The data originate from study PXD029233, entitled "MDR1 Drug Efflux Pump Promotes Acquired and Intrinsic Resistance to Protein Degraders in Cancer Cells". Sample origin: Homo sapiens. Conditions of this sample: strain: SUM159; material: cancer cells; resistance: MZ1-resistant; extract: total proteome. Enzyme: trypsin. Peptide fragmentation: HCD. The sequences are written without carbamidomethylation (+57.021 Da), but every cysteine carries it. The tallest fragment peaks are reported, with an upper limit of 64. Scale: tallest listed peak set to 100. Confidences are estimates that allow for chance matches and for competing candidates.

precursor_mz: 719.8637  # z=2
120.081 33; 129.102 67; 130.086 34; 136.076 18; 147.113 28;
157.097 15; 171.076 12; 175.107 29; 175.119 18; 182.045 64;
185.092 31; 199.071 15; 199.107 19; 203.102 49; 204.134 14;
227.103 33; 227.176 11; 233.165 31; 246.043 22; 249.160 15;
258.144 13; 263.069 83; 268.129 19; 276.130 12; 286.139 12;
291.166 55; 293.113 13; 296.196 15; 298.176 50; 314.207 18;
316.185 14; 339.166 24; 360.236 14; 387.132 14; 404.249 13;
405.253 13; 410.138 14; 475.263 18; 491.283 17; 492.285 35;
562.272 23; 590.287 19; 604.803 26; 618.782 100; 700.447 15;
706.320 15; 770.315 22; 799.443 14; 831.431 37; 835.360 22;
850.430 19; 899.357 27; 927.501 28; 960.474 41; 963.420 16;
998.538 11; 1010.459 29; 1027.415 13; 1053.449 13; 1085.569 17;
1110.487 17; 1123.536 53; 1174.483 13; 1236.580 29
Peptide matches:
- TTIYEIQDDRGK | 99%
Molecular formula: C61H99N17O23 | Calculated monoisotopic mass: 1437.7100 Da | Precursor mass error: +2.0 ppm | Bond coverage: 9 of 11 | Organism: Homo sapiens | Residues whose order the peaks leave open: I6-Q7
Fragment matches: y1 147.113, y2 204.134, y3 360.236, y4 475.263, y5 590.287, y7 831.431, y8 960.474, y9 1123.536, y9++ 562.272, b2 203.102, b3 316.185, y1-H2O 129.102, y1-NH3 130.086, b2-H2O 185.092, b3-H2O 298.176, a2 175.107, imm(Y) 136.076